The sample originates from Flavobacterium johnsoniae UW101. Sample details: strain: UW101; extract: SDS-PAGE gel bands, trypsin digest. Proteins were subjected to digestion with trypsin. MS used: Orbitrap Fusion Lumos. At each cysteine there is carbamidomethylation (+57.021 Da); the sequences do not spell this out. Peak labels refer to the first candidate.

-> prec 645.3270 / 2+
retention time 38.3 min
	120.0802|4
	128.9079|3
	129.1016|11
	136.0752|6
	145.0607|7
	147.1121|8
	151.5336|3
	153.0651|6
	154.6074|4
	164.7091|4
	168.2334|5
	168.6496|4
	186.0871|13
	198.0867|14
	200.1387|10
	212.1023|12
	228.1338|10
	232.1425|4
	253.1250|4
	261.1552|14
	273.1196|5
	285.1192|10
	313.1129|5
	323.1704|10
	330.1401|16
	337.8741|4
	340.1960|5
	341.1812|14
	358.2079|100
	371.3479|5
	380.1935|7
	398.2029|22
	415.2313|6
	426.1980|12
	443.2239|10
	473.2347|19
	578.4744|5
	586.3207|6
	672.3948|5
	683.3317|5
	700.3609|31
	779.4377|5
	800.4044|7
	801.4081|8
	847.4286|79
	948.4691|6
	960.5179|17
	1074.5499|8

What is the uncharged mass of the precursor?
1288.639 Da, calculated as (m/z − 1.00728) × 2.

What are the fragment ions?
120.08 [imm. F], 129.10 [y1-H2O], 145.06 [b2], 147.11 [y1], 186.09 [internal AN], 198.09 [b3-H2O], 200.14 [internal NI-CO], 212.10 [internal PN], 228.13 [internal NI], 261.16 [y2], 273.12 [internal SAN], 313.11 [b4-NH3], 330.14 [b4], 340.20 [y3-H2O], 341.18 [y3-NH3], 358.21 [y3], 415.23 [a5], 426.20 [b5-NH3], 443.22 [b5], 473.23 [y4], 586.32 [y5], 683.33 [y6-NH3], 700.36 [y6], 847.43 [y7], 960.52 [y8], 1074.55 [y9]

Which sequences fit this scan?
GSANIFNLDPNK
Probability correct: 99%

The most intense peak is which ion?
m/z 358.2079 = y3; the last 3 residues (PNK), charge 1+.

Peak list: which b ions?
b2, b4 and b5.